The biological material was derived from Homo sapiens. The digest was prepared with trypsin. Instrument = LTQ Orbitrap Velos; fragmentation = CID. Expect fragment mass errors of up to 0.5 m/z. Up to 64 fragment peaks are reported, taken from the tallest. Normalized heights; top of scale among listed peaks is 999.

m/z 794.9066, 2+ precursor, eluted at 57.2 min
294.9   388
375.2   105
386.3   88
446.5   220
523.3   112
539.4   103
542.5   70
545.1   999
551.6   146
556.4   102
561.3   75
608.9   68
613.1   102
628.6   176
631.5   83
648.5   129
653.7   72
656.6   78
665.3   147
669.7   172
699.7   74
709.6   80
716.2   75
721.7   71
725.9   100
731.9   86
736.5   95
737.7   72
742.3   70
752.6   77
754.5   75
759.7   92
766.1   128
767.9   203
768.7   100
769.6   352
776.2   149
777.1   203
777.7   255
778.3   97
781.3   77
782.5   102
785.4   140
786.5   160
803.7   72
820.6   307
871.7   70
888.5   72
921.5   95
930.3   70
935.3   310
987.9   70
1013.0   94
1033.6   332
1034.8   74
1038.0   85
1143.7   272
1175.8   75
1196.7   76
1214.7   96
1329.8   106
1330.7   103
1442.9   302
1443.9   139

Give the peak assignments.
375.2 [y3], 386.3 [b4], 446.5 [y4], 539.4 [b6-17], 545.1 [y5], 556.4 [b6], 653.7 [b7-17], 656.6 [y6-17], 752.6 [b8-17], 769.6 [b8], 820.6 [y7], 888.5 [a9], 1033.6 [y9], 1034.8 [y9 isotope], 1143.7 [b11], 1196.7 [b12-18], 1214.7 [b12], 1329.8 [b13], 1330.7 [b13 isotope], 1442.9 [b14], 1443.9 [b14 isotope]

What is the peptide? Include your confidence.
LANSGINVM(+15.99)QVADLQ, 90%

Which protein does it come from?
Transcription factor Sp1 (SP1, P08047), residues 762 to 776.